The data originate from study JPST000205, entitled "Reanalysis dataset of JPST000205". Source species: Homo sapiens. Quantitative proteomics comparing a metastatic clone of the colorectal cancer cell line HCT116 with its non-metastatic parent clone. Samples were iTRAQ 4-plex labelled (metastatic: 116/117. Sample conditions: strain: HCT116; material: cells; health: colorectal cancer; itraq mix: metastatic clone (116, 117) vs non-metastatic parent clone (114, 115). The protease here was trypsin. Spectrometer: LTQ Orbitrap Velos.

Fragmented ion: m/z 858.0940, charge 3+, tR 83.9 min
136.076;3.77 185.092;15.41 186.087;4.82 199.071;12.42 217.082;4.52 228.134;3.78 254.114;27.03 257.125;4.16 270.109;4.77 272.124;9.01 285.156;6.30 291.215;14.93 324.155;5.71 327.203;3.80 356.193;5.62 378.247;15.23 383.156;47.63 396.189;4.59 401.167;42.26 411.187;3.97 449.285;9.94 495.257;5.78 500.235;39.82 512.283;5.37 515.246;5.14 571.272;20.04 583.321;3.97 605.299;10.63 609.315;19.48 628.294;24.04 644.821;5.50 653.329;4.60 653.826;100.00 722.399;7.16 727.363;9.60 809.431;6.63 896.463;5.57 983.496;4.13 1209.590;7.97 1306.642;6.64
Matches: {"(ac)-AASEVAGVVANAPSPPESSSLC(cam)ASK(itraq4)": "almost certain, 99%"}
Molecular formula: C105[13C]3H178N29[15N]O40S; Monoisotopic mass: 2571.2608 Da; Precursor mass error: -0.3 ppm; Matched intensity: 93%; Cleavages seen: 17 of 24; Species: Homo sapiens; Measured neutral mass: 2571.260 Da
Fragment ions:
- 291.215: y(1)
- 378.247: y(2)
- 449.285: y(3)
- 609.315: y(4)
- 722.399: y(5)
- 809.431: y(6)
- 896.463: y(7)
- 983.496: y(8)
- 1209.590: y(10)
- 605.299: y(10) 2+
- 1306.642: y(11)
- 653.826: y(11) 2+
- 185.092: b(2)
- 272.124: b(3)
- 401.167: b(4)
- 500.235: b(5)
- 571.272: b(6)
- 628.294: b(7)
- 727.363: b(8)
- 644.821: y(11)-H2O 2+
- 254.114: b(3)-H2O
- 383.156: b(4)-H2O
- 186.087: AN internal
- 199.071: SE-H2O internal
- 217.082: SE internal
- 228.134: VAG internal
- 257.125: ANA internal
- 285.156: VAN internal
- 324.155: PPE internal
- 327.203: VAGV internal
- 356.193: VANA internal
- 411.187: SPPE internal